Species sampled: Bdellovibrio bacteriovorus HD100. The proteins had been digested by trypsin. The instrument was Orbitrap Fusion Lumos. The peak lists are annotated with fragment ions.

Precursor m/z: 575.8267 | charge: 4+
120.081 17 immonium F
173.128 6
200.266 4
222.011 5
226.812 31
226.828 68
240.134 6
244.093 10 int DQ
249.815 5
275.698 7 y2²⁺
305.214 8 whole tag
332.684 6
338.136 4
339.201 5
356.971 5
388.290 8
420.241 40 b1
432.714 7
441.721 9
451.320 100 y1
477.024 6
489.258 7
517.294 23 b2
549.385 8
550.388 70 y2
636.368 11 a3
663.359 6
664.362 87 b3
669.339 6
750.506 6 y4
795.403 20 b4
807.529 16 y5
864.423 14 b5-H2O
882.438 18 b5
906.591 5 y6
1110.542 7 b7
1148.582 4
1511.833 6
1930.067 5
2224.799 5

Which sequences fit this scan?
(tmtpro)-DPFMSIDQVGVGSLVK(tmtpro) - 99%

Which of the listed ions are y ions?
y1, y2, y4, y5 and y6.

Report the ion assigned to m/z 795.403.
The peak at m/z 795.403 comes from b4, that is, the first 4 residues (DPFM), charge 1+.

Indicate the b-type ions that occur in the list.
b1, b2, b3, b4, b5 and b7.

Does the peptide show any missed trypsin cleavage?
Zero missed sites.